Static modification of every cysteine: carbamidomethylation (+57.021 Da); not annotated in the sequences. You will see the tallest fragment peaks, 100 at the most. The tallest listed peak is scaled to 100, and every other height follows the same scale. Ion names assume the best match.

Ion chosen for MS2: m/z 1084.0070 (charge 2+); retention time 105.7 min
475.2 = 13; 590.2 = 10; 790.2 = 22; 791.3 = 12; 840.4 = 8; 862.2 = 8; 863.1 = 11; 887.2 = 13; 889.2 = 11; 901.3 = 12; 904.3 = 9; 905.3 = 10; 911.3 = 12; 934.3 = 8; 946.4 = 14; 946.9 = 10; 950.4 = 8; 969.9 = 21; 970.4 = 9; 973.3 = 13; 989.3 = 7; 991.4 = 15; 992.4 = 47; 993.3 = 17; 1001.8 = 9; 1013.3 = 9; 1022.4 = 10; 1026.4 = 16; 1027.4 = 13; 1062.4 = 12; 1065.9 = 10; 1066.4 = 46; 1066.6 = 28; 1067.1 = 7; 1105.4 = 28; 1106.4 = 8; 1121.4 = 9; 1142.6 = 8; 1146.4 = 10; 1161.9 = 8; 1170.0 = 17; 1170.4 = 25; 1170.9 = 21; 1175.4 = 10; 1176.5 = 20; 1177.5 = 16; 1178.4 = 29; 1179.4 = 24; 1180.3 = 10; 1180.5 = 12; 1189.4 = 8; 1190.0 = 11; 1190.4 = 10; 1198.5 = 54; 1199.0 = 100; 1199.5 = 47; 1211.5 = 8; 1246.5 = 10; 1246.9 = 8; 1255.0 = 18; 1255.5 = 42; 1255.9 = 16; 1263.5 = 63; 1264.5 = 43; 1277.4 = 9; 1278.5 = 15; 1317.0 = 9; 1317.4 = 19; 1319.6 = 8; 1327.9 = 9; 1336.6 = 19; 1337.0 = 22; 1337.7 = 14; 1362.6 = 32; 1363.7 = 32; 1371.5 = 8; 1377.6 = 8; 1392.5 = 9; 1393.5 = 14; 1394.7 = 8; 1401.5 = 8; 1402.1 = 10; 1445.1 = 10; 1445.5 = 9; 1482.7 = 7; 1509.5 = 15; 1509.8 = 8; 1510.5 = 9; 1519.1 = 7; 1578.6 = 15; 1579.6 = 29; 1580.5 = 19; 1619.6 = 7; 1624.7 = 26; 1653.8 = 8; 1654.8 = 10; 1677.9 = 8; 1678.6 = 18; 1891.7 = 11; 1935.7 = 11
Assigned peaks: 475.2: y5, 590.2: y6, 790.2: y8, 791.3: y8 isotope, 887.2: b8-NH3, 904.3: b8, 905.3: y9, 969.9: y19 2+, 973.3: b9-H2O, 991.4: b9, 992.4: y10, 993.3: y10 isotope, 1062.4: b10, 1105.4: y11, 1106.4: y11 isotope, 1175.4: b11, 1176.5: y12, 1177.5: y12 isotope, 1246.5: y13-NH3, 1263.5: y13, 1264.5: y13 isotope, 1362.6: y14, 1363.7: y14 isotope, 1377.6: b13, 1509.5: y15, 1624.7: y16, 1935.7: b19
Plausible peptides:
* IDAQDDFVSALSDSIDSGVGR (99%)
PTMs: none
Mass error: -3.8 ppm
Bond coverage: 13 of 20

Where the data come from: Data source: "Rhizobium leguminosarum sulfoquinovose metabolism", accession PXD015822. Organism(s): Rhizobium cf. leguminosarum. The sample: material: whole cell lysate; treatment: sulfoquinovose. Proteins were digested with trypsin. The fragmentation method was CID, and the measurements were made on LTQ Orbitrap Elite. The fragment scans are low resolution (about ±0.5 m/z).